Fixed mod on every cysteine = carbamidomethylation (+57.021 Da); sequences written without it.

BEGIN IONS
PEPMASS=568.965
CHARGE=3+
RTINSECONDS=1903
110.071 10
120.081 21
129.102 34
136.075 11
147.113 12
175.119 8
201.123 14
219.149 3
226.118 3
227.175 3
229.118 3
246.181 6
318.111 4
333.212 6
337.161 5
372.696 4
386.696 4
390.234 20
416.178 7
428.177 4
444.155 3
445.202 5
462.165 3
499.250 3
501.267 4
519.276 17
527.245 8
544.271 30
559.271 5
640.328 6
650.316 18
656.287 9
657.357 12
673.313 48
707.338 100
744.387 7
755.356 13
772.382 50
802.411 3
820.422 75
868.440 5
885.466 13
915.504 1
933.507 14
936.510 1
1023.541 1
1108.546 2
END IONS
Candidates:
  DIKSDNVLLGMEGSVK - very high
PTMs: none; Monoisotopic mass: 1703.8764 Da; Intensity explained: 79%; Cleavages seen: 12 of 15; Order not shown by the fragments: D1-I2, K3-D5
Fragment assignments: 129.102 -> y(1)-H2O; 147.113 -> y(1); 201.123 -> a(2); 227.175 -> internal LL; 229.118 -> b(2); 246.181 -> y(2); 318.111 -> internal GME; 333.212 -> y(3); 337.161 -> b(6)++; 386.696 -> b(7)++; 390.234 -> y(4); 416.178 -> internal SDNV; 445.202 -> internal KSDN; 501.267 -> y(5)-H2O; 519.276 -> y(5); 559.271 -> b(5); 650.316 -> y(6); 656.287 -> b(6)-NH3; 673.313 -> b(6); 707.338 -> y(7); 744.387 -> a(7); 755.356 -> b(7)-NH3; 772.382 -> b(7); 802.411 -> y(8)-H2O; 820.422 -> y(8); 868.440 -> b(8)-NH3; 885.466 -> b(8); 933.507 -> y(9)

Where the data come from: The material is from Homo sapiens. The study asks how cells balance plasma membrane budding and late endosome fusion in extracellular vesicle release, following up a CRISPRa screen that identified MARCKSL1 as a regulator of CD63 surface display. These runs are gel bands from TurboID proximity biotinylation pull-downs used to find MARCKSL1 interaction partners in human cells. Proteolysis: trypsin. Spectra were acquired by HCD fragmentation.